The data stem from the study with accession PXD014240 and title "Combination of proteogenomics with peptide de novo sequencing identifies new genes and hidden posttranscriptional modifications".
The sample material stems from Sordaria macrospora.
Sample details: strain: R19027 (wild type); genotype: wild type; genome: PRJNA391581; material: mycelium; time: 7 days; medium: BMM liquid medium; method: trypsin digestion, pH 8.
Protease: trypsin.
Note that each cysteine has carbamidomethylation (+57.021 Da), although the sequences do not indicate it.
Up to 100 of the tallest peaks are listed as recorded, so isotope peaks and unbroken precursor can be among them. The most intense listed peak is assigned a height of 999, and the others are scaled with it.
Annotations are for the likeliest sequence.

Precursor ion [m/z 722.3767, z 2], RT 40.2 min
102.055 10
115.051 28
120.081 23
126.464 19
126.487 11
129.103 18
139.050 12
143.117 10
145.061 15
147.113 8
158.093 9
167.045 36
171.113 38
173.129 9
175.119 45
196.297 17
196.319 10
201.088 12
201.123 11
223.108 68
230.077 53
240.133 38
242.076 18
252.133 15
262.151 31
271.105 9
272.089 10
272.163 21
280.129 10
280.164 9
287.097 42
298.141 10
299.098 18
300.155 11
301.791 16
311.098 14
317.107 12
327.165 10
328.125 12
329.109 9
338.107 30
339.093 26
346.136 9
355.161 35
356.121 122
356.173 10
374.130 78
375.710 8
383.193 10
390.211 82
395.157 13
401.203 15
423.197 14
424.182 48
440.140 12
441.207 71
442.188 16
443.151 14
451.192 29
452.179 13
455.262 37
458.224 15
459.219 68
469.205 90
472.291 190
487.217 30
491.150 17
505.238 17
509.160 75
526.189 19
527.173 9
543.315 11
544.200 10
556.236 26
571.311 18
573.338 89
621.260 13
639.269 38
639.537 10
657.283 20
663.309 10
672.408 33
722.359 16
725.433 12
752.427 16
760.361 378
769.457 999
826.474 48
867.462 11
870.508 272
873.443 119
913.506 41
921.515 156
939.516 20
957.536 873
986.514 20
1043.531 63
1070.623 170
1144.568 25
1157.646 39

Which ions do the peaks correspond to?
175.119 [y1]; 262.151 [y2]; 472.291 [y4]; 573.338 [y5]; 672.408 [y6]; 769.457 [y7]; 870.508 [y8]; 957.536 [y9]; 1070.623 [y10]; 1157.646 [y11]; 115.051 [b2]; 230.077 [b3]; 287.097 [b4]; 374.130 [b5]; 487.217 [b6]; 158.093 [y1-NH3]; 455.262 [y4-NH3]; 752.427 [y7-NH3]; 939.516 [y9-H2O]; 356.121 [b5-H2O]; 469.205 [b6-H2O]; 556.236 [b7-H2O]; 657.283 [b8-H2O]; 346.136 [a5]; 459.219 [a6]; 145.061 [internal GS]; 173.129 [internal SI-CO]; 201.123 [internal SI]; 317.107 [internal GDGS]

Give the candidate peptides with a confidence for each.
GGDGSISTPVTPISR (prob. 0.99)

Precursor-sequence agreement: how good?
Error in ppm: +1.6 (calculated m/z 722.3755).

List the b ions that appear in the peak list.
b2, b3, b4, b5 and b6.

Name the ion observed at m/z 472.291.
m/z 472.291 is due to y4, that is, the last 4 residues (PISR), charge 1+.

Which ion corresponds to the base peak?
The peak at m/z 769.457 is the ion y7, which here means the last 7 residues (PVTPISR), charge 1+.